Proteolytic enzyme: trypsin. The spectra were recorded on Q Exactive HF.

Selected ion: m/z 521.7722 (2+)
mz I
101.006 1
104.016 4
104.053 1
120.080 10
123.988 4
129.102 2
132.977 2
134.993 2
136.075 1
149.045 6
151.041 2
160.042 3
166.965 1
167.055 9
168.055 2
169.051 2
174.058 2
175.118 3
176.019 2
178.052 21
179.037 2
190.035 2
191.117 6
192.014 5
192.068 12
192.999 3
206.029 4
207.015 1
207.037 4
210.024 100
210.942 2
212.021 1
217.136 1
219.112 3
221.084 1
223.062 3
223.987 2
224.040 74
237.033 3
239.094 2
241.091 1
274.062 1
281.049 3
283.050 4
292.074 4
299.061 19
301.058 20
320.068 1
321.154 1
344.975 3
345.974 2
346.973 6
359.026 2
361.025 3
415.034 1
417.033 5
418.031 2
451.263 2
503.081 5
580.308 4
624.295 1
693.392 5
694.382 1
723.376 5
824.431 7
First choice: AFMLELYR
Estimated probability: 90%
Modifications: none
Formula: C49H75N11O12S
Share of listed intensity explained: 10%
Measured neutral mass: 1041.530 Da
Fragment ions:
imm. F: 120.080
y6: 824.431
a2: 191.117
y5: 693.392
y4: 580.308
b2: 219.112
y1: 175.118
y3: 451.263
imm. M: 104.053
imm. Y: 136.075
y2-NH3: 321.154